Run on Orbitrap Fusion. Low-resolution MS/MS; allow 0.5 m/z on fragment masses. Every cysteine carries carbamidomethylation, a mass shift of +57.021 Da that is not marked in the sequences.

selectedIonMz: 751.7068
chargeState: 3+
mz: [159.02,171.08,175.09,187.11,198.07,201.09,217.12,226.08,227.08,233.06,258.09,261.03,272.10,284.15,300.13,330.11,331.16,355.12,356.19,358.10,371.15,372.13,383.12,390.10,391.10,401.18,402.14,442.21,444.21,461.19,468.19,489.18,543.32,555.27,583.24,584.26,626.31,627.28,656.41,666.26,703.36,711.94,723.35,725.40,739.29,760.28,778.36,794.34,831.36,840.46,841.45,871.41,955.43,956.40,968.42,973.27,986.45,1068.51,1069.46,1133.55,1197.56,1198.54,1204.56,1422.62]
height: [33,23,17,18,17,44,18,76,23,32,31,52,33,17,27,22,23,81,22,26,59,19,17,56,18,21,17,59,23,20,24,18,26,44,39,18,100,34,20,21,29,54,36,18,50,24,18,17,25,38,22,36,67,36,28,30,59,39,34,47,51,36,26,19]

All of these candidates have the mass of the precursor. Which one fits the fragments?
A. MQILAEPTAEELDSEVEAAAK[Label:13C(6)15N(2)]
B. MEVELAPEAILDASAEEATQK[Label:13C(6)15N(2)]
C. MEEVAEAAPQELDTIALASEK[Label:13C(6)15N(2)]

Answer: C

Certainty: 0.99
Peak labels:
| m/z | ion |
|---|---|
| 626.31 | y6 |
| 955.43 | y9 |
| 442.21 | y4 |
| 371.15 | y3 |
| 390.10 | b3 |
| 711.94 | y13++ |
| 261.03 | b2 |
| 1197.56 | y11 |
| 739.29 | y7 |
| 555.27 | y5 |
| 1068.51 | y10 |
| 840.46 | y8 |
| 956.40 | y9 isotope |
| 1198.54 | y11 isotope |
| 627.28 | y6 isotope |
| 233.06 | a2 |
| 703.36 | y13-NH3++ or y13-H2O++ |
| 831.36 | b8 |
| 760.28 | b7 |
| 841.45 | y8 isotope |
| 461.19 | a4 |
| 372.13 | y3 isotope |
| 1422.62 | y13 |
| 489.18 | b4 |
| 391.10 | b3 isotope |
| 284.15 | y2 |